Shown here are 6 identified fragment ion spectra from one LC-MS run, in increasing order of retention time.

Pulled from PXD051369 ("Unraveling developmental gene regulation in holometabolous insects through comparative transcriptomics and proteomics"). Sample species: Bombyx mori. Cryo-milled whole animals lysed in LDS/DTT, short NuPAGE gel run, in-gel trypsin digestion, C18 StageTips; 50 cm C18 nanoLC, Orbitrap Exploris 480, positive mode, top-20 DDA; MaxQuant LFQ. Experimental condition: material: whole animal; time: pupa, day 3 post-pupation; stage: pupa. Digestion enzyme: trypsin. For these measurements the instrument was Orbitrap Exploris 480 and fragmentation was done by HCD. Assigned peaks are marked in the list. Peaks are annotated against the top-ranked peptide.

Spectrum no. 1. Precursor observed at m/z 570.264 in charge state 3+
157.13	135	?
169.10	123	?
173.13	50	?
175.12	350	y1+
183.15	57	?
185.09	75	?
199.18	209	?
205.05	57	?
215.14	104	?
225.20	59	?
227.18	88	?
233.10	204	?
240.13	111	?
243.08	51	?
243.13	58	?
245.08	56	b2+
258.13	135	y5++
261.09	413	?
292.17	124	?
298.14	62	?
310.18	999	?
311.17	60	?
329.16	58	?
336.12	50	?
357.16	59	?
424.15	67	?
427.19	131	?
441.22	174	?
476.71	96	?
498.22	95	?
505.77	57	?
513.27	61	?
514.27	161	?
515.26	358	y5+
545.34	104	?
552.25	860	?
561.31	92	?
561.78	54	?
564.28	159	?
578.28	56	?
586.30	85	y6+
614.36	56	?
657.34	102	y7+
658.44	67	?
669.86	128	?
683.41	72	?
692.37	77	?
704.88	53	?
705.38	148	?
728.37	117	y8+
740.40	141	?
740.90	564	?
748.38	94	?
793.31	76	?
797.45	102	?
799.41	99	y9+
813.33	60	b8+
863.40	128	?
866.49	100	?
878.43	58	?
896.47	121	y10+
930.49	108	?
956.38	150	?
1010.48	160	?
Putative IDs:
- EDAPAEEAPAAAAPAGDR (high)
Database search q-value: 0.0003
Neutral mass: 1707.770 Da

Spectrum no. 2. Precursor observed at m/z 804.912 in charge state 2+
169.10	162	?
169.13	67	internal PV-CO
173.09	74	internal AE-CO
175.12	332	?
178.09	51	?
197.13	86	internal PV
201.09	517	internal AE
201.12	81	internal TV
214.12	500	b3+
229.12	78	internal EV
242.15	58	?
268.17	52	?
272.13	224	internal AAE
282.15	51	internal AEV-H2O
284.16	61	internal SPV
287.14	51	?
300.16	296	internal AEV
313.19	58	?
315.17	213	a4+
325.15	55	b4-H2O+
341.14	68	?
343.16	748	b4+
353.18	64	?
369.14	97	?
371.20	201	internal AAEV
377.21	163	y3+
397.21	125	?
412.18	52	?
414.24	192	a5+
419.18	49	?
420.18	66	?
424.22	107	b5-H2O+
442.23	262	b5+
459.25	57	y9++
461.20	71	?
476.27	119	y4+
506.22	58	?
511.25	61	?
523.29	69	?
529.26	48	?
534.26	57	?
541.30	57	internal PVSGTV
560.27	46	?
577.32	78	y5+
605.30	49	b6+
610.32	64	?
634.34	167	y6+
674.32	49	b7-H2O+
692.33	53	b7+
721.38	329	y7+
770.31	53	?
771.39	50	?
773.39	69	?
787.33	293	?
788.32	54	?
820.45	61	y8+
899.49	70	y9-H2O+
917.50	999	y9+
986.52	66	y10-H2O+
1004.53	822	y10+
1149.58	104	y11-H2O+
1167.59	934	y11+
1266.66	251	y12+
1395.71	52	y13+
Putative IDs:
- AAAEVYSPVSGTVTEK (very high)
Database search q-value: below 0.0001
Neutral mass: 1607.809 Da

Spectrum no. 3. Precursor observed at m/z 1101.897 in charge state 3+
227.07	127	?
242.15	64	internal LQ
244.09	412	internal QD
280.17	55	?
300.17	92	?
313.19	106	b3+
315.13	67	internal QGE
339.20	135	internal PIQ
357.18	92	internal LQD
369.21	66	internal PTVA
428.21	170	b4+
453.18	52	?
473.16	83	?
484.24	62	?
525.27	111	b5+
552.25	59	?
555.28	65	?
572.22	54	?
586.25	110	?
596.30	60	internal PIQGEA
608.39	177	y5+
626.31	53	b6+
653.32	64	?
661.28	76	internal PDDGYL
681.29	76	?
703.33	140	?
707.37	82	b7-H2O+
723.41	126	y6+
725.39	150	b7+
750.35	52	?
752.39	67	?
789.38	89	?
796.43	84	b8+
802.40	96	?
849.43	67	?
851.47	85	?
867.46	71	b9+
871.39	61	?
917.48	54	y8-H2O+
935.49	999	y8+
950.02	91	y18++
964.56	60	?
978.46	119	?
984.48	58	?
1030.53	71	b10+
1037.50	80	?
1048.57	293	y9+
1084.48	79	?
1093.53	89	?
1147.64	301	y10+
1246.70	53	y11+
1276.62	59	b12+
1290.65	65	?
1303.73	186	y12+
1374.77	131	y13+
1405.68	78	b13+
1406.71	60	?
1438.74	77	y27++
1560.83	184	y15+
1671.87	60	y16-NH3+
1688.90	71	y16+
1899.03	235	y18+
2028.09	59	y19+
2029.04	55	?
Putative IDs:
- ALQDPTVAAYM[Oxidation]VEPIQGEAGVVIPDDGYLKK (very high)
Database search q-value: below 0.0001
Neutral mass: 3302.669 Da

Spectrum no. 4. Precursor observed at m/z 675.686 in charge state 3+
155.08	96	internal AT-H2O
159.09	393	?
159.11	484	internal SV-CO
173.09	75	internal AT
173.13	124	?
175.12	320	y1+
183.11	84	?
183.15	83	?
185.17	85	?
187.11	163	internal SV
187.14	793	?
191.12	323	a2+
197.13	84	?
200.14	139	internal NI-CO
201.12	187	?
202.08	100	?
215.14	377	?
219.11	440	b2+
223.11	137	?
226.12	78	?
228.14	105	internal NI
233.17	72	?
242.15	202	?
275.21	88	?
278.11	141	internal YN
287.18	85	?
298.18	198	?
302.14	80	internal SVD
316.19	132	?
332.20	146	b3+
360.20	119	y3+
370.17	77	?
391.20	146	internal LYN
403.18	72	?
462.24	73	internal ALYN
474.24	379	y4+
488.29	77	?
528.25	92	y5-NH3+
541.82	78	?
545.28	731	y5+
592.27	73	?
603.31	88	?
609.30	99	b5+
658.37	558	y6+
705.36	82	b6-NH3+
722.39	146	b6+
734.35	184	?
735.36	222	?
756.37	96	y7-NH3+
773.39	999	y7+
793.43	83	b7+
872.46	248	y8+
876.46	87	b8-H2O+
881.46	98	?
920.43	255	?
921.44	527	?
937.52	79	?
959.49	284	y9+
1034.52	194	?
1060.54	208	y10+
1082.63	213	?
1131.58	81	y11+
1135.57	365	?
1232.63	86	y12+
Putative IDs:
- FALYNIATATSVDIANGQR (very high)
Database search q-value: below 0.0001
Neutral mass: 2024.036 Da
Likely interfering peptide: TLTLWMDDVVR, charge 2, m/z 674.85; its peaks: 215.14: b2+, 316.19: b3+, 488.29: y4+, 603.31: y5+, 734.35: y6+, 920.43: y7+

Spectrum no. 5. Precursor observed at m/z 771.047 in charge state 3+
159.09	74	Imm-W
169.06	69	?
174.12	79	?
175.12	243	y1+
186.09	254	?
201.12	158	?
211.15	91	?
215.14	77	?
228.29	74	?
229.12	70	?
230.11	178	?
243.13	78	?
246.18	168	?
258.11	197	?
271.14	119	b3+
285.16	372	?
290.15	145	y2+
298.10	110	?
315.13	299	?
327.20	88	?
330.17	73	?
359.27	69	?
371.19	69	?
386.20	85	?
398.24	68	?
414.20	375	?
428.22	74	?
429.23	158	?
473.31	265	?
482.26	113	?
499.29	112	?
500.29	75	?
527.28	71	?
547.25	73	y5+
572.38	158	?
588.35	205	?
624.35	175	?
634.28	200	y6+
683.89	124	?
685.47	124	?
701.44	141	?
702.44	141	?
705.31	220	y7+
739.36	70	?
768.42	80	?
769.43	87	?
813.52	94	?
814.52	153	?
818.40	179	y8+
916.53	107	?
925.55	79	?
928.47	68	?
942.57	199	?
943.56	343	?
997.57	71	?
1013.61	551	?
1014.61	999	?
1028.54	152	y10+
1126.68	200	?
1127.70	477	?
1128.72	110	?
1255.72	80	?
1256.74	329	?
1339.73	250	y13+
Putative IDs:
- GVNWAC[Carbamidomethyl]FHPTLPLIASAADDR (high)
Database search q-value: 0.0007
Neutral mass: 2310.119 Da

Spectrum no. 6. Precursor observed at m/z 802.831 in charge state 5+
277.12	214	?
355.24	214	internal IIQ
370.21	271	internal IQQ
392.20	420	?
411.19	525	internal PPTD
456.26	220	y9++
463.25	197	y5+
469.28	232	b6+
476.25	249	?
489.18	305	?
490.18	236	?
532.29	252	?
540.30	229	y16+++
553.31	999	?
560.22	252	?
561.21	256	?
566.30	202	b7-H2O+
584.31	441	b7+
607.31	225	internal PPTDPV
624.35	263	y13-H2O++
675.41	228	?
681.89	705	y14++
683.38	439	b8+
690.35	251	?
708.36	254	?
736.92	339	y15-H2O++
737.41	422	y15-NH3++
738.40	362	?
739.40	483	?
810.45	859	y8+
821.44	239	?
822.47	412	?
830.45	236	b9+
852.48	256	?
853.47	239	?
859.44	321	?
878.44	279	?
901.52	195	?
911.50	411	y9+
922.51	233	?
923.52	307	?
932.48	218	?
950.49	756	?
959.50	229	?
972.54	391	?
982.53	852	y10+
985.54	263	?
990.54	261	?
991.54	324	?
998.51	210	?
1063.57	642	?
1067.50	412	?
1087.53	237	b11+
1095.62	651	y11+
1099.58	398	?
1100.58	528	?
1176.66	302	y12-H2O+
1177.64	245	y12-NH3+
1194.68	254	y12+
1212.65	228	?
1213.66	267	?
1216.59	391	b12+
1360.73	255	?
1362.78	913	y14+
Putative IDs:
- VGGAALDVFEQEPPTDPVTLEIIQQPAVIATPHLGASTK (high)
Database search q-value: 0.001
Neutral mass: 4009.119 Da